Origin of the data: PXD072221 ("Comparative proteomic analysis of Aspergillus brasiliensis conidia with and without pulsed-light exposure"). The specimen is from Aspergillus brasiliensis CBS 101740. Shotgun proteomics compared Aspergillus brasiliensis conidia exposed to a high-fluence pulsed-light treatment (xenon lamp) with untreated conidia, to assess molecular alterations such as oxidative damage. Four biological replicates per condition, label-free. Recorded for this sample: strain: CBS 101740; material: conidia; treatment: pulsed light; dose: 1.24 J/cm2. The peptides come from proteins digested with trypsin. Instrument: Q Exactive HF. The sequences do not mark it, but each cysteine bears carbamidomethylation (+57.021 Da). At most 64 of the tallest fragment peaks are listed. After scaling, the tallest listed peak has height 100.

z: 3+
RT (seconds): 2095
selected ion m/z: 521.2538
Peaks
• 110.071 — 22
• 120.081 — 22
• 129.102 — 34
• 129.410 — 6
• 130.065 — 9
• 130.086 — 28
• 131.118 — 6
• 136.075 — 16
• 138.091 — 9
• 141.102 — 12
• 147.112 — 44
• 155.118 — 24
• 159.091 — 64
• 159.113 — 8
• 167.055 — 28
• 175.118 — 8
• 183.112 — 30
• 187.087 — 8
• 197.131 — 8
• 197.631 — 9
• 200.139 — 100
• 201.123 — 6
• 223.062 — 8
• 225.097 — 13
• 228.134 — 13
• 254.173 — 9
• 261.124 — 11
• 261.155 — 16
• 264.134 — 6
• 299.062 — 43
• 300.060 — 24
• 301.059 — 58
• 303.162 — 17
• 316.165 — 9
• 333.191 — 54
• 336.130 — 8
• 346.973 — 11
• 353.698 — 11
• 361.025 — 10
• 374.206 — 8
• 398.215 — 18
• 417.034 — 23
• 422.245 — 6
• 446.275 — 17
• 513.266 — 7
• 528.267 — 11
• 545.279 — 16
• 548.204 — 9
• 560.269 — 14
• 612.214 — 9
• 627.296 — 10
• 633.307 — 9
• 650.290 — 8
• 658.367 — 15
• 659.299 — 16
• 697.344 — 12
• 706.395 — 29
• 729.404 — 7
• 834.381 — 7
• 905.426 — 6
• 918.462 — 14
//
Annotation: y1 (147.112) | y2 (333.191) | y3 (446.275) | y5 (706.395) | y5++ (353.698) | y8++ (560.269) | b2 (228.134) | y1-H2O (129.102) | y1-NH3 (130.086) | y2-NH3 (316.165) | y8-CH4SO++ (528.267) | y10-NH3++ (659.299) | a2 (200.139) | PYL internal (374.206) | immonium H (110.071) | immonium Y (136.075) | immonium W (159.091)
Putative peptide: NLQSHM(+15.99)EPYLWK, 0.99
Precursor error: +0.0 ppm
Backbone bonds with an ion: 6 of 11
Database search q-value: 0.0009
Protein: Small ribosomal subunit protein uS2 (RPS0, A0A1L9UW38)
Position in protein: 31-42
Precursor neutral mass: 1560.740 Da
Order not shown by the fragments: N1-L2, Q3-S4, H5-E7, P8-Y9